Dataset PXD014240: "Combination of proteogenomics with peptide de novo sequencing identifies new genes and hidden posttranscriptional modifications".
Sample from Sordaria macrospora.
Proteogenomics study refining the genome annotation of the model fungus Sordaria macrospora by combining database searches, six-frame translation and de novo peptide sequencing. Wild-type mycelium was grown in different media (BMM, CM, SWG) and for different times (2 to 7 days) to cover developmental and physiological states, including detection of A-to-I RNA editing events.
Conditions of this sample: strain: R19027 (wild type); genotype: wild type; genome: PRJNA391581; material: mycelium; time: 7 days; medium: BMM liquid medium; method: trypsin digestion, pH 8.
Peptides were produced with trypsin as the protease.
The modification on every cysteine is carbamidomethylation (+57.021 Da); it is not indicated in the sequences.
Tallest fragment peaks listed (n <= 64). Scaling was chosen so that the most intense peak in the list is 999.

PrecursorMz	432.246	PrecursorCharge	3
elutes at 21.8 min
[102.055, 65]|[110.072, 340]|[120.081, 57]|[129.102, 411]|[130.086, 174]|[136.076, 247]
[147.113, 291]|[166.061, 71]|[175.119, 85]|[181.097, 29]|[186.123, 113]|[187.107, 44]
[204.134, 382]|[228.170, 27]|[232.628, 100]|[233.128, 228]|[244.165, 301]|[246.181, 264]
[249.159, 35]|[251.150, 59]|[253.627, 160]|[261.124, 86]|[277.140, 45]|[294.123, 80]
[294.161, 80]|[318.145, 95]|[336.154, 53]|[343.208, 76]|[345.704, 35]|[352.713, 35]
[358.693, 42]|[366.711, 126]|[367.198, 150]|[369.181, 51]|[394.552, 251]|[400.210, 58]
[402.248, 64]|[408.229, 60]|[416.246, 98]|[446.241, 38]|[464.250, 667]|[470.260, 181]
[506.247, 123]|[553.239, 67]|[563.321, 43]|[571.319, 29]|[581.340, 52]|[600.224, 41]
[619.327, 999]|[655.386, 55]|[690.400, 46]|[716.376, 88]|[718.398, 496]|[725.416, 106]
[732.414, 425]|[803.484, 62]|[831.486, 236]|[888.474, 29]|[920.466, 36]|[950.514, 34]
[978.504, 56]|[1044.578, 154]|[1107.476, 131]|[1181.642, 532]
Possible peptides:
#1 IHRPDLVPYGK	almost certain, 99%
Modifications: none
Chemical formula: C60H95N17O15
Calculated monoisotopic mass: 1293.7194 Da
Share of listed intensity explained: 67%
Backbone bonds with an ion: 9 of 10
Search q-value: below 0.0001
From protein: Glutathione S-transferase (SMACR_07466, A0A8S8ZD03)
Protein's organism: Sordaria macrospora
Specificity: one end was not made by the enzyme
Order not shown by the fragments: P4-D5
Labelled peaks: 110.072 is imm(H), 129.102 is y1-H2O, 130.086 is y1-NH3, 136.076 is imm(Y), 147.113 is y1, 186.123 is y2-H2O, 187.107 is y2-NH3, 204.134 is y2, 232.628 is y4^2, 233.128 is PY-CO internal, 251.150 is b2, 261.124 is PY internal, 318.145 is PYG internal, 366.711 is b6^2, 367.198 is y3, 394.552 is y10^3, 416.246 is b7^2, 446.241 is y4-H2O, 464.250 is y4, 506.247 is HRPD internal, 563.321 is y5, 619.327 is b5, 732.414 is b6, 803.484 is a7, 831.486 is b7, 888.474 is y8, 1044.578 is y9, 1181.642 is y10